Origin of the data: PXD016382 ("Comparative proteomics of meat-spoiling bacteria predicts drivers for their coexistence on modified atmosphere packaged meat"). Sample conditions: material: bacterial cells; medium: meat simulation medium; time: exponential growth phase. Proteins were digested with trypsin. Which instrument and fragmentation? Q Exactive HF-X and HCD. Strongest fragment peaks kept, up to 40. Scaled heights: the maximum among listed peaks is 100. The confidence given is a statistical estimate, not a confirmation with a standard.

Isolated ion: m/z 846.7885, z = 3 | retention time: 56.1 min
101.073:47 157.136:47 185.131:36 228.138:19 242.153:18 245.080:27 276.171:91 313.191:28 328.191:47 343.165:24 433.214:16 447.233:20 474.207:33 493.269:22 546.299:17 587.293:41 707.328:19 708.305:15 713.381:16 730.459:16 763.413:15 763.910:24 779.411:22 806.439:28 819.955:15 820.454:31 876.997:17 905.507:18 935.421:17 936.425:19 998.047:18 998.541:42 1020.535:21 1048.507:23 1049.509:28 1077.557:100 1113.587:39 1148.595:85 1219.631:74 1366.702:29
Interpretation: ALQTEGGEILTGGTDN(+0.98)HLLLLDTR
Match confidence: moderate, 70%
Next best: something else, very weak, 30%
Observed mass: 2537.344 Da
Peak labels:
y2 276.171
Imm-Q 101.073
a2 157.136
y19++ 998.541
b11 1113.587
b2 185.131
y15++ 820.454
b3 313.191
y14++ 763.910
y16++ 876.997
y6 730.459
y13++ 713.381